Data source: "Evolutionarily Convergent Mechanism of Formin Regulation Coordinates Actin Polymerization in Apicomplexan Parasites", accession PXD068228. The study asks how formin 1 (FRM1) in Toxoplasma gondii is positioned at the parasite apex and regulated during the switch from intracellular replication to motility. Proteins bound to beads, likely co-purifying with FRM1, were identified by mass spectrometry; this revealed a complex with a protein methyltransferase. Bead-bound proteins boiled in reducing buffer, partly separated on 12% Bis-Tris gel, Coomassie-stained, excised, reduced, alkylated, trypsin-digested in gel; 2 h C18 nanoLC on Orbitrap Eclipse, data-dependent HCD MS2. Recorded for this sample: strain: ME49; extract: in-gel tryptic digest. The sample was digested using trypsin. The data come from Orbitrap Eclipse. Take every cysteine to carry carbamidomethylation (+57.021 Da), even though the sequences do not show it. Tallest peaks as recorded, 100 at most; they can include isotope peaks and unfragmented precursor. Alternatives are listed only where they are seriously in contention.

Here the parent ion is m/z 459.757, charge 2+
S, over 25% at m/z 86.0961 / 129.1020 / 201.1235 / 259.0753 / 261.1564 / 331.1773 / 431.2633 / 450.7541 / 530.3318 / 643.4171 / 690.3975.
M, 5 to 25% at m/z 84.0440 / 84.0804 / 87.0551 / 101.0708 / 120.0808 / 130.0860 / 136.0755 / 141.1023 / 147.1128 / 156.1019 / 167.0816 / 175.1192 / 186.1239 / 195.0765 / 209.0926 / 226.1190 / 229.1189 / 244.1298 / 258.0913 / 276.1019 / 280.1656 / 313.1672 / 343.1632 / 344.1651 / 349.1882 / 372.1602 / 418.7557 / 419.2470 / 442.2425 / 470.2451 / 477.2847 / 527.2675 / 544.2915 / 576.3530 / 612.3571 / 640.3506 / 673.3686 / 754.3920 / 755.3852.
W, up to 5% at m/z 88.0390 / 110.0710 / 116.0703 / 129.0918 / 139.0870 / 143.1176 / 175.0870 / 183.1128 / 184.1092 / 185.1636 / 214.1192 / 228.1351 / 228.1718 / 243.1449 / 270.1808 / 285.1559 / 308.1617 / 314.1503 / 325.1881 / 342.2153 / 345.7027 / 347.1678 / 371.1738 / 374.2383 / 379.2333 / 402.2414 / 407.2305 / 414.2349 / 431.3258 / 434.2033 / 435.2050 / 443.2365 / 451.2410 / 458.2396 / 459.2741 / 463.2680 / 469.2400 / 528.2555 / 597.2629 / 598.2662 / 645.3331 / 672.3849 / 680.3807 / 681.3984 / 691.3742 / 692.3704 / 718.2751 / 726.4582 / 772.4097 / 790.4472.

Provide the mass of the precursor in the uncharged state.
That works out to 917.499 Da: (m/z − 1.00728) × 2.

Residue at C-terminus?
Lysine (K)

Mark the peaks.
147.1128 is y1 | 261.1564 is y2 | 374.2383 is y3 | 431.2633 is y4 | 530.3318 is y5 | 643.4171 is y6 | 790.4472 is y7 | 276.1019 is b2 | 772.4097 is b7 | 129.1020 is y1-18 | 130.0860 is y1-17 | 244.1298 is y2-17 | 414.2349 is y4-17 | 258.0913 is b2-18 | 259.0753 is b2-17 | 325.1881 is b3-64 | 371.1738 is b3-18 | 372.1602 is b3-17 | 470.2451 is b4-18 | 527.2675 is b5-18 | 528.2555 is b5-17 | 640.3506 is b6-18 | 754.3920 is b7-18 | 755.3852 is b7-17 | 101.0708 is a1 | 450.7541 is p-18^2+ | 451.2410 is p-17^2+ | 270.1808 is int. IVG | 285.1559 is int. GIN | 84.0440 is imm(Q-17) | 84.0804 is imm(K-17) | 86.0961 is imm(L/I) | 87.0551 is imm(N)

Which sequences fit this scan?
QM[Oxidation]IVGINK - 99%
Apparently also in the isolation window: KNEPPLVYSGDR, charge 3, m/z 458.90; its peaks: 175.1192 is y1 | 243.1449 is b2 | 347.1678 is y3 | 434.2033 is y4 | 469.2400 is b4 | 597.2629 is y5